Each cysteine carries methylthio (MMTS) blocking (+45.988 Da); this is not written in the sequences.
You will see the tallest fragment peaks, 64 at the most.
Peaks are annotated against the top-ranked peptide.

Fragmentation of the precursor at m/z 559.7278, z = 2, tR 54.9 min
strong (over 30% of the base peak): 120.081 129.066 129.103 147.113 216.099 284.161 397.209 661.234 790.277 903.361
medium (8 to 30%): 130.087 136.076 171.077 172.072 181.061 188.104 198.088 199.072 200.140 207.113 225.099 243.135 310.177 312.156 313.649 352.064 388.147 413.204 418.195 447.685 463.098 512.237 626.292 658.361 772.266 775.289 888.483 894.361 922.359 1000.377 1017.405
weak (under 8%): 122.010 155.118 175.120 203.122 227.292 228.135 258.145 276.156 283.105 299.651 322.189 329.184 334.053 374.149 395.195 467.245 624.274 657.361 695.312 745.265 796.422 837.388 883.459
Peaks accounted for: y1 +K 147.113 | y2 +Y 310.177 | y3 +S 397.209 | y4 +D 512.237 | y5 +C 661.234 | y6 +E 790.277 | y7 +L 903.361 | y8 +N 1017.405 | b2 +TN 216.099 | b3 +L 329.184 | y1-H2O 129.103 | y1-NH3 130.087 | y6-H2O 772.266 | y8-NH3 1000.377 | b2-H2O 198.088 | b2-NH3 199.072 | b3-NH3 312.156 | a2 188.104 | int NL-CO 200.140 | int NL 228.135 | int LE 243.135 | int CDS-H2O 334.053 | int CDS 352.064 | imm(Y) 136.076
Call: TNLECDSYK (0.99)
Modifications: only the fixed ones
Precursor error: -0.8 ppm
Cleavages seen: 8 of 8
Observed mass: 1117.441 Da
Order not shown by the fragments: none

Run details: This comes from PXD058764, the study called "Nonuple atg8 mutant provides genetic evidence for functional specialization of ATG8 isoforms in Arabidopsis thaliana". The sample material stems from Arabidopsis thaliana. Conditions of this sample: strain: Col-0; material: seedlings, 7-day-old; extract: streptavidin pull-down of biotinylated proteins, on-bead trypsin digest. The protein sample was treated with trypsin for digestion. Fragmentation by HCD; spectra measured on Orbitrap Exploris 480.